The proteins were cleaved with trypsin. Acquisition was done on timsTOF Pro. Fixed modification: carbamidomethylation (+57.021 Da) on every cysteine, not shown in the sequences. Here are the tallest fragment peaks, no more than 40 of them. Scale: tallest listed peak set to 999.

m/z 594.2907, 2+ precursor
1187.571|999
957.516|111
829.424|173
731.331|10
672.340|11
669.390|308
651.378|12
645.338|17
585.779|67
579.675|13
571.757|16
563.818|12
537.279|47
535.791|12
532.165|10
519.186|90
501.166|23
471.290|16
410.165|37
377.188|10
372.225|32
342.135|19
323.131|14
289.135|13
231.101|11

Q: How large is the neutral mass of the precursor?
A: By the relation M = (m/z − 1.00728) × 2, M is 1186.567 Da.

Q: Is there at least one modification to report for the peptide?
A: Negative.

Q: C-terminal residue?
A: Lysine, i.e. K.

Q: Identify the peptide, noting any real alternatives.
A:
1. DDKCPTVAGPK | 99%

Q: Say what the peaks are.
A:
m/z 372.225: y4
m/z 471.290: y5
m/z 669.390: y7
m/z 829.424: y8
m/z 957.516: y9
m/z 519.186: b4
m/z 651.378: y7-H2O
m/z 342.135: b3-NH3
m/z 585.779: parent-NH3++
m/z 1187.571: parent